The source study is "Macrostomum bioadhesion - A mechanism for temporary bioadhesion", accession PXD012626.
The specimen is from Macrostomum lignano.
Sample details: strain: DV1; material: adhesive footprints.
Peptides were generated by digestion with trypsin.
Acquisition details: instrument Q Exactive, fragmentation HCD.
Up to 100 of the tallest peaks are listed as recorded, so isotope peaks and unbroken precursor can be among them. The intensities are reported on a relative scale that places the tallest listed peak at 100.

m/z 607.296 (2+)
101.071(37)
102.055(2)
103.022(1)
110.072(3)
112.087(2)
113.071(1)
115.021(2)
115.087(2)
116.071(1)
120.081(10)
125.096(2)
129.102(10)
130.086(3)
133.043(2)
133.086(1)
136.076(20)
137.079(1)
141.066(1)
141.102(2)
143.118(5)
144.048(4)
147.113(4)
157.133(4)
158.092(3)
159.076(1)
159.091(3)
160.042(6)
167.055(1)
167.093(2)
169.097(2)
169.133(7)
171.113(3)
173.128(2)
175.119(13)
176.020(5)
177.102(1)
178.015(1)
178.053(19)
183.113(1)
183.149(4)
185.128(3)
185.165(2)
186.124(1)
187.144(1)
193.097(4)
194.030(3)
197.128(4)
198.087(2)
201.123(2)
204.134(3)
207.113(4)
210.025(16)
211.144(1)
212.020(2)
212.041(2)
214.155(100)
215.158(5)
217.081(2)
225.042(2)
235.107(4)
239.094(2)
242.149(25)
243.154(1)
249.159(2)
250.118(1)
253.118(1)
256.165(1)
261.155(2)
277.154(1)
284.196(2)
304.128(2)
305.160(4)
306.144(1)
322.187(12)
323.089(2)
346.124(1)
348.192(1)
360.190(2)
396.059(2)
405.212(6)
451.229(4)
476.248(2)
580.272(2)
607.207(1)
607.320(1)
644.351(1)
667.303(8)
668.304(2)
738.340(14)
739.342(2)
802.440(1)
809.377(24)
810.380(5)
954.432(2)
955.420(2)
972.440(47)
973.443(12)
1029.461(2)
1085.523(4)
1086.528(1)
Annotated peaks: 101.071 a1 | 102.055 immonium E | 112.087 immonium R-NH3 | 120.081 immonium F | 136.076 immonium Y | 137.079 immonium Y isotope | 141.066 internal-AS-H2O | 158.092 y1-NH3 | 159.076 internal-AS | 175.119 y1 | 207.113 internal-YA-CO | 214.155 a2 | 215.158 a2 isotope | 217.081 internal-SE | 235.107 internal-YA | 242.149 b2 | 243.154 b2 isotope | 249.159 internal-LY-CO | 277.154 internal-LY | 305.160 y2-NH3 | 306.144 internal-YAA | 322.187 y2 | 346.124 internal-SEE | 348.192 internal-LYA | 405.212 b3 | 451.229 y3 | 476.248 b4 | 580.272 y4 | 667.303 y5 | 668.304 y5 isotope | 738.340 y6 | 739.342 y6 isotope | 809.377 y7 | 810.380 y7 isotope | 954.432 y8-H2O | 955.420 y8-NH3 | 972.440 y8 | 973.443 y8 isotope | 1085.523 y9 | 1086.528 y9 isotope
Proposed sequence: (cam)-ALYAASEEFR (highly likely, 85%)
Elemental formula: C54H80N14O18
Calculated monoisotopic mass: 1212.5775 Da
Cleavages seen: 9 of 9
Observed mass: 1212.577 Da
Residues the ladder does not order: none